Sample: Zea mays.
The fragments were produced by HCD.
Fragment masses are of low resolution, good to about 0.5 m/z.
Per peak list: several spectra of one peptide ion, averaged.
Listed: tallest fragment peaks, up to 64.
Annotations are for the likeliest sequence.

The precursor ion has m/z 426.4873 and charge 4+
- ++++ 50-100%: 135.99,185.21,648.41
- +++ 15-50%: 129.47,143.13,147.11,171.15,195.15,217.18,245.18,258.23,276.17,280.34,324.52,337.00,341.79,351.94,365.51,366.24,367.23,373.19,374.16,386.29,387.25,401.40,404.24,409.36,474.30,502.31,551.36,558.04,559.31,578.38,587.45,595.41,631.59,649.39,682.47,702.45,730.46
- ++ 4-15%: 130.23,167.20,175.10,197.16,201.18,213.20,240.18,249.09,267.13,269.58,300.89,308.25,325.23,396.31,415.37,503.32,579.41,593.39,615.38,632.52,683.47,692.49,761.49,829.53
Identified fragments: y1 +K (147.11), y2 +E (276.17), y3 +Q (404.24), y4 +F (551.36), y5 +P (648.41), y6 +L (761.49), b2 +LV (213.20), b5 +VEH (578.38), y2-H2O (258.23), y3-H2O (386.29), b2-H2O (195.15), a2 (185.21), b5 isotope (579.41), y5 isotope (649.39)
Interpretation: LVVEHGLGHLPFQEK, probability 0.99
Modifications: none
Cleavages seen: 8 of 14
Residues the ladder does not order: L1-V2, V3-H5, G6-H9